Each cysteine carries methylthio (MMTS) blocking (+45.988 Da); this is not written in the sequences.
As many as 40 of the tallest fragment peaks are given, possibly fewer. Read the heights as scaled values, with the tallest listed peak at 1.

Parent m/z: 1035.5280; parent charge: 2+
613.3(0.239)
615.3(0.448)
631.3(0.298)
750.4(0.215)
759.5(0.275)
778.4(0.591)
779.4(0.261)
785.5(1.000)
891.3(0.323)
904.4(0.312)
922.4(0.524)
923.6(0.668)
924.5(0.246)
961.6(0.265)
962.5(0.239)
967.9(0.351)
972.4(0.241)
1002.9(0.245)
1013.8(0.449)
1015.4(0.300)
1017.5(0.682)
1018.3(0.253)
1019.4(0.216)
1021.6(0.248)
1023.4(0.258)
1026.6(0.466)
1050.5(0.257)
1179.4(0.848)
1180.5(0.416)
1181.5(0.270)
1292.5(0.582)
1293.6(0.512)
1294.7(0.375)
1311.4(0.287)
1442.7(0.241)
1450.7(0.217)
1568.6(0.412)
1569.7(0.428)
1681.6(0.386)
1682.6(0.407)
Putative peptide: (pyro)-QLFEGGYLEQYKEIIEK - 99%
Modified residues: cyclisation to pyroglutamate on the N-terminus; Monoisotopic mass: 2069.0357 Da; Precursor mass error: +2.8 ppm; Share of listed intensity explained: 65%; Backbone bonds with an ion: 11 of 16; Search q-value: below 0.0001; From protein: Troponin T (BEMITA_LOCUS5812, A0A9P0A8Z1)
Peak identities: 613.3 y5-H2O, 615.3 b6, 631.3 y5, 750.4 a7, 759.5 y6, 778.4 b7, 779.4 b7 M+1, 785.5 y13^2+, 891.3 b8, 922.4 y7, 923.6 y15^2+, 1026.6 precursor-H2O^2+, 1050.5 y8, 1179.4 y9, 1180.5 y9 M+1, 1292.5 y10, 1293.6 y10 M+1, 1311.4 b11, 1568.6 b13, 1569.7 y13, 1681.6 b14, 1682.6 b14 M+1

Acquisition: The sample was prepared from Bemisia tabaci. Conditions of this sample: material: whole adult insects; medium: cotton seedlings. Peptides were generated by digestion with trypsin. Instrument: LTQ Orbitrap Velos. Expect fragment mass errors of up to 0.5 m/z.